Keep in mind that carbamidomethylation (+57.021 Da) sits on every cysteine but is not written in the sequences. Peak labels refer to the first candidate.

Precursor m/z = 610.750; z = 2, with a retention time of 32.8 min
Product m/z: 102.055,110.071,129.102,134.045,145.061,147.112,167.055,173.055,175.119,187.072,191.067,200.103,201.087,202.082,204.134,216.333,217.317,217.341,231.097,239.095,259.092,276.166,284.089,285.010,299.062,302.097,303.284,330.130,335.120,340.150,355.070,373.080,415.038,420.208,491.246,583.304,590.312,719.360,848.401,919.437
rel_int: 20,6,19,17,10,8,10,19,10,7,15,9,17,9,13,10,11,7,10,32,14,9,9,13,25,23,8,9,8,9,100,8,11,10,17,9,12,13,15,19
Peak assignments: 134.045: y1+; 191.067: y2+; 335.120: y4+; 259.092: b2+; 173.055: y2-H2O+; 340.150: b3-H2O+; 102.055: a1+; 231.097: a2+
Proposed peptide: EEVAEEAQSGGD 90%
Modifications: none; Chemical formula: C47H73N13O25; Monoisotopic mass: 1219.4841 Da; Intensity explained: 19%; Organism: Homo sapiens; Precursor neutral mass: 1219.485 Da; Order not fixed by the main ion series: V3-Q8, S9-G10

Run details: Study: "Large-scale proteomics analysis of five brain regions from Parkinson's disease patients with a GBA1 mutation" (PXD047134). Sample source (organism): Homo sapiens. Sample conditions: material: brain tissue; clinical group: control. Proteins were digested with trypsin. Acquisition details: instrument Q Exactive HF, fragmentation HCD.